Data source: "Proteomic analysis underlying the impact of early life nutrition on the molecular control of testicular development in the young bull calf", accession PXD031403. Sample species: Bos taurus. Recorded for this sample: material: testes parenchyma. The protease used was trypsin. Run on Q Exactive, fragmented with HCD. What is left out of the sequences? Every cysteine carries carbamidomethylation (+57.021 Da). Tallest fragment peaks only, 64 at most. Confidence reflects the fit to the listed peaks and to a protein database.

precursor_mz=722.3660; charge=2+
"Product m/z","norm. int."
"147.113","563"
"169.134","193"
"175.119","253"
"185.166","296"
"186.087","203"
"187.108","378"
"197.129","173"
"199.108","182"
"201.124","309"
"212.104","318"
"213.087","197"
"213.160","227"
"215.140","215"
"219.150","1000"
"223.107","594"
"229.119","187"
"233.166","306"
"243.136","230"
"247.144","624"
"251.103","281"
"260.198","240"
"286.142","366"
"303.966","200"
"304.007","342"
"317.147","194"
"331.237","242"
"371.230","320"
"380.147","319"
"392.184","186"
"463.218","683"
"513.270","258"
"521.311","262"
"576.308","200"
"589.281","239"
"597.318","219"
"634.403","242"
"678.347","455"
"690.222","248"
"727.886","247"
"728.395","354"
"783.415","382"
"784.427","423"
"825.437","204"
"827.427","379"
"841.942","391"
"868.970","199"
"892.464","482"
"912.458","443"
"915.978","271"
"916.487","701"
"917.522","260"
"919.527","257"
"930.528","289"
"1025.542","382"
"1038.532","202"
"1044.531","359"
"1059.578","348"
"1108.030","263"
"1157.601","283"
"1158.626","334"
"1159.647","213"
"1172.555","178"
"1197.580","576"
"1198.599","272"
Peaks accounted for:
- 147.113: y1 +K
- 260.198: y2 +I
- 783.415: y6
- 912.458: y7 +E
- 1025.542: y8 +I
- 513.270: y8++
- 1197.580: y10 +GD
- 247.144: b2 +VF
- 219.150: a2
- 286.142: int. GDI
What it could be:
1. VFGDIEYCSIIK, 99%
Modified residues: only the fixed ones | Matched intensity: 23% | Source protein: RNA-binding protein 45 (RBM45, A0AAF6DMI1)